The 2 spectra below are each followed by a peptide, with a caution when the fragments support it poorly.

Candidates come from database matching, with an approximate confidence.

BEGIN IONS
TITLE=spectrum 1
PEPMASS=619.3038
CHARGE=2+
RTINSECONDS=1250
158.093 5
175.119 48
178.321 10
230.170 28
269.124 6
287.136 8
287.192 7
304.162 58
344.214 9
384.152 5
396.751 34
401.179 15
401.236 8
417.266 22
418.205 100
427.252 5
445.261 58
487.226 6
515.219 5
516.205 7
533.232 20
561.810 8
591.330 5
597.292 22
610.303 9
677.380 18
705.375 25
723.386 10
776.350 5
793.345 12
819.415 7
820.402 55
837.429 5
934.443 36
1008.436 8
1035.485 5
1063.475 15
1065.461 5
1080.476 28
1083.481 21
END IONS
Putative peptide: (tmt)-GGTPYN(deam)NER
Assignment confidence: likely
Runners-up: (tmt)-GGTPYNN(deam)ER - unlikely
Assignments for the first candidate:
  175.119 y1+
  304.162 y2+
  418.205 y3+
  533.232 y4+
  793.345 y6+
  287.192 b1+
  344.214 b2+
  445.261 b3+
  705.375 b5+
  820.402 b6+
  934.443 b7+
  158.093 y1-NH3+
  287.136 y2-NH3+
  401.179 y3-NH3+
  515.219 y4-H2O+
  516.205 y4-NH3+
  427.252 b3-H2O+
  417.266 a3+
  677.380 a5+
  610.303 prec-H2O++
  230.170 tag ion

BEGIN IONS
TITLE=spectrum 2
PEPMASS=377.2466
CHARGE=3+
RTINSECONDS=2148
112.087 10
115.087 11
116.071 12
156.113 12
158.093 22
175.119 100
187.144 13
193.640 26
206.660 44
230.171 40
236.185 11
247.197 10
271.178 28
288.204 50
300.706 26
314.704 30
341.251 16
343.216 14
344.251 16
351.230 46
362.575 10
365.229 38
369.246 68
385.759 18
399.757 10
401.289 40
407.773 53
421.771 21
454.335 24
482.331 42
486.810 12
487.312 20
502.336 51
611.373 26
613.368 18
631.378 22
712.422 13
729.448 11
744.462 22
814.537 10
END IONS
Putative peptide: not identified

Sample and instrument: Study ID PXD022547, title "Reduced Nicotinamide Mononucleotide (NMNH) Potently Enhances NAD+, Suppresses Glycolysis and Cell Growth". The sample was obtained from Homo sapiens. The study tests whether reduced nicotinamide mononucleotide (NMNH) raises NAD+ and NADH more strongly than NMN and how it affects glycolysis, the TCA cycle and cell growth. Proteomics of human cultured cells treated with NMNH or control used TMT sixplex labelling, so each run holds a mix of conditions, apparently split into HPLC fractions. Recorded for this sample: material: cultured cells. For digestion, trypsin was used. Spectra were recorded on Orbitrap Fusion Lumos using HCD fragmentation.